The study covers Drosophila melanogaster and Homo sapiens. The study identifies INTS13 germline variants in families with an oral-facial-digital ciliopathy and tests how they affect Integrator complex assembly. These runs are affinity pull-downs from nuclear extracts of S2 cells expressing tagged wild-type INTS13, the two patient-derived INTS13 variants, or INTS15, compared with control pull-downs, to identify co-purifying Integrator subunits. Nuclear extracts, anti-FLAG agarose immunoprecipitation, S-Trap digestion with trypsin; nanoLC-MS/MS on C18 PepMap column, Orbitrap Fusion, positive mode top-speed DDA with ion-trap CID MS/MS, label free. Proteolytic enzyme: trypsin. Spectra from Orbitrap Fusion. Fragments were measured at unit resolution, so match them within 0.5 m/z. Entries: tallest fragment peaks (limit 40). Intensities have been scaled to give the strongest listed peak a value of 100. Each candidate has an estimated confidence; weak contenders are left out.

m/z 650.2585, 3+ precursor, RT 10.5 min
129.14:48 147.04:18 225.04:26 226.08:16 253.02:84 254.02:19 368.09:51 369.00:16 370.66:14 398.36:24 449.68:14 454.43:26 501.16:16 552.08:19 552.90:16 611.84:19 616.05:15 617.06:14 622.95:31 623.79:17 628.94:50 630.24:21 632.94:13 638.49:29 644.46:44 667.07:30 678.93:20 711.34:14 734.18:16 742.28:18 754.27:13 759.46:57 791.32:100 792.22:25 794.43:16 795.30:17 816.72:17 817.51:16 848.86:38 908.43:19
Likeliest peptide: DHDPQM[+15.9949]DGELKDC[+57.0215]C[+57.0215]GR
Confidence: 0.99
Next best: n/a
Elemental formula: C74H117N25O31S3
Explained intensity: 46%
Backbone bonds with an ion: 8 of 15
Species: Drosophila melanogaster
Observed mass: 1947.754 Da
Assignments: y13++ = 791.32; b2 = 253.02; b3 = 368.09; prec-H2O+++ = 644.46; y14++ = 848.86; y5 = 667.07; a2 = 225.04; y11++ = 678.93; y4 = 552.08; y7 = 908.43; y6 = 795.30; b3 isotope = 369.00; b6++ = 370.66; b11-H2O++ = 632.94